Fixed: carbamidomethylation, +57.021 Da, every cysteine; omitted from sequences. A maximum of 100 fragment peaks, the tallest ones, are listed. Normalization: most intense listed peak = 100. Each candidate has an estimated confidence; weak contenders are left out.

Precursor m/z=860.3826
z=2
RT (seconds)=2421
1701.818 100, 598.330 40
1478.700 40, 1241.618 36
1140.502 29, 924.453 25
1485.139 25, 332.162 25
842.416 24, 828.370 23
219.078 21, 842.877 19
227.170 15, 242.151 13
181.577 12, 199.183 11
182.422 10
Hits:
1) M(+15.99)ALM(+15.99)TTDTGLSFEDR - 0.90
Molecular formula: C70H114N18O28S2 | Explained intensity: 22% | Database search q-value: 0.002 | Protein match: 2-(3-amino-3-carboxypropyl)histidine synthase subunit 2 (Dph2, Q9VFE9) | Protein positions: 424-438 | Species: Drosophila melanogaster | Observed mass: 1718.751 Da | Residues whose order the peaks leave open: M1-A2, M4-T5, T6-D7, T8-R15
Peak assignments: y8 924.45 | y10 1140.50 | b2 219.08 | b3 332.16

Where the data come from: The material is from Drosophila melanogaster. Affinity purification coupled to mass spectrometry was used to identify proteins associated with four Polycomb Response Element DNA-binding factors (Combgap, Psq, Zeste and Adf1) in Drosophila. Nuclear extracts from S2 cells were immunoprecipitated with polyclonal antibodies against each factor or with non-immune rabbit IgG as a control, each in triplicate. Sample details: strain: S2 cells; material: nuclear extract; extract: immunoprecipitation eluate. The protease used was trypsin. The mass spectrometer was Orbitrap Fusion Lumos.